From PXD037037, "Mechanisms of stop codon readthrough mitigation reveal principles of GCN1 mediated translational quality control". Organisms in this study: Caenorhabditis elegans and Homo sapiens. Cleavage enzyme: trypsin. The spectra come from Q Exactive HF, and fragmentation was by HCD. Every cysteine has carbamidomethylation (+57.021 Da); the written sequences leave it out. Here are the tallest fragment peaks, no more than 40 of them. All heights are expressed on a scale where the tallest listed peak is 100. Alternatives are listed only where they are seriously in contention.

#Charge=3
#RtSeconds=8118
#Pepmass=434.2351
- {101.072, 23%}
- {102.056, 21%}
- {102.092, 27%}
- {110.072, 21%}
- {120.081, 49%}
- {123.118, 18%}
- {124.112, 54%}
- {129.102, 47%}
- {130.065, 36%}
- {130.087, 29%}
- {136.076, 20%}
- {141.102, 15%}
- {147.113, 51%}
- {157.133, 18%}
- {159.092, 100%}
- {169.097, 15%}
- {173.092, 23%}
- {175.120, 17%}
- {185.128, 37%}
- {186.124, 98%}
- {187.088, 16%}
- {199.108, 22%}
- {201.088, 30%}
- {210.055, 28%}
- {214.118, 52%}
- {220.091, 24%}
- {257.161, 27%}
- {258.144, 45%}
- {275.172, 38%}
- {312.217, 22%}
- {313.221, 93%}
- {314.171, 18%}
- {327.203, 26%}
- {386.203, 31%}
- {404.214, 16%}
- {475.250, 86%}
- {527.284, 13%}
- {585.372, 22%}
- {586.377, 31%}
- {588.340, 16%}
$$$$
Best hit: NVLAEWLAEQK, near certain
Elemental formula: C59H93N15O18; Mass error: +0.9 ppm; Explained intensity: 62%; Bond coverage: 8 of 10; Organism: Caenorhabditis elegans; Neutral mass: 1299.683 Da; Order not fixed by the main ion series: N1-V2, A4-E5
Labelled peaks: 101.072 is imm(Q); 102.056 is imm(E); 129.102 is y1-H2O; 130.087 is y1-NH3; 147.113 is y1; 157.133 is internal LA-CO; 159.092 is imm(W); 173.092 is internal AE-CO; 185.128 is internal LA; 186.124 is a2; 201.088 is internal AE; 214.118 is b2; 257.161 is y2-H2O; 258.144 is y2-NH3; 275.172 is y2; 314.171 is internal LAE; 327.203 is b3; 386.203 is y3-H2O; 404.214 is y3; 475.250 is y4; 527.284 is b5; 588.340 is y5